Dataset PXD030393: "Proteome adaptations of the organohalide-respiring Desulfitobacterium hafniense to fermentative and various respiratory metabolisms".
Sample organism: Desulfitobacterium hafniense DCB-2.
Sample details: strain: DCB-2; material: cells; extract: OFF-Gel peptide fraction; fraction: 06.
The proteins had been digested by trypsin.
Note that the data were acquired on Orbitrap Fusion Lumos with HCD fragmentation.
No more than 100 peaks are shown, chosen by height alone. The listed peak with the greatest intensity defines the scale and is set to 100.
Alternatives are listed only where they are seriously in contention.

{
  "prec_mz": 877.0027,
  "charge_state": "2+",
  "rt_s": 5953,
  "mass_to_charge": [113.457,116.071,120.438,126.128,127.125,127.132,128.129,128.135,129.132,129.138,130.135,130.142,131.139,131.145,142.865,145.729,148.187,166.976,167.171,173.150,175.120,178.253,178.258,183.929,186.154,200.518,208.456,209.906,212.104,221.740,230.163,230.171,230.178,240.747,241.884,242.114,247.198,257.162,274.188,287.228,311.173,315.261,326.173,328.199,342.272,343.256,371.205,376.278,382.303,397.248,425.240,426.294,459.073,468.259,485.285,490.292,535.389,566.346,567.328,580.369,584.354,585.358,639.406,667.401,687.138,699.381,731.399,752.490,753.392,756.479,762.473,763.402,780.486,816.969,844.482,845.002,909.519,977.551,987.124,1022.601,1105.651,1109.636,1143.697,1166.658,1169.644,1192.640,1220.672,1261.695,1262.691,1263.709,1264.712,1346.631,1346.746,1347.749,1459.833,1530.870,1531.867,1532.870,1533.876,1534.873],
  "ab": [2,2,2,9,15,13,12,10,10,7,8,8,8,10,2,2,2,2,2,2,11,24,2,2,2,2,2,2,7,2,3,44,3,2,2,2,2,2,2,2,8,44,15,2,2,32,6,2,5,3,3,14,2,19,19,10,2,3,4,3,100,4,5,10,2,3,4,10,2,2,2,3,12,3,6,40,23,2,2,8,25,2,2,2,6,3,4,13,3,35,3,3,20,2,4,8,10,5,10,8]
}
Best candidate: [TMT6plex]-IM[Oxidation]PGSIPLDVPNVR
Reliability: firm, 99%
Modifications: a TMT 6/10/11-plex tag on the N-terminus and oxidation on M2
Formula: C75[13C]4H134N19[15N]O22S
Monoisotopic mass: 1751.9807 Da
Mass error: +5.8 ppm
Share of listed intensity explained: 77%
Bond coverage: 11 of 13
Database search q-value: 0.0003
From protein: Swt1-like HEPN domain-containing protein (Dhaf_0639, B8FV58)
Protein's organism: Desulfitobacterium hafniense
Residues whose order the peaks leave open: P7-L8, P11-N12
Fragment annotation:
m/z 126.128: tag reporter
m/z 127.125: tag reporter
m/z 127.132: tag reporter
m/z 128.129: tag reporter
m/z 128.135: tag reporter
m/z 129.132: tag reporter
m/z 129.138: tag reporter
m/z 130.135: tag reporter
m/z 130.142: tag reporter
m/z 131.139: tag reporter
m/z 131.145: tag reporter
m/z 175.120: y1
m/z 212.104: PN internal
m/z 230.171: cleaved tag
m/z 242.114: PGS internal
m/z 257.162: y2-NH3
m/z 274.188: y2
m/z 311.173: VPN internal
m/z 315.261: a1
m/z 326.173: PLD internal
m/z 343.256: b1
m/z 371.205: y3-NH3
m/z 425.240: PLDV internal
m/z 426.294: b2-CH4SO
m/z 468.259: y4-NH3
m/z 485.285: y4
m/z 490.292: b2
m/z 567.328: y5-NH3
m/z 580.369: b4-CH4SO
m/z 584.354: y5
m/z 585.358: y5 isotope
m/z 667.401: b5-CH4SO
m/z 699.381: y6
m/z 731.399: b5
m/z 780.486: b6-CH4SO
m/z 844.482: b6
m/z 845.002: precursor-CH4SO^2+
m/z 909.519: y8
m/z 1022.601: y9
m/z 1105.651: b9-CH4SO
m/z 1109.636: y10
m/z 1166.658: y11
m/z 1169.644: b9
m/z 1263.709: y12
m/z 1264.712: y12 isotope
m/z 1346.746: y13-CH4SO
m/z 1347.749: y13-CH4SO isotope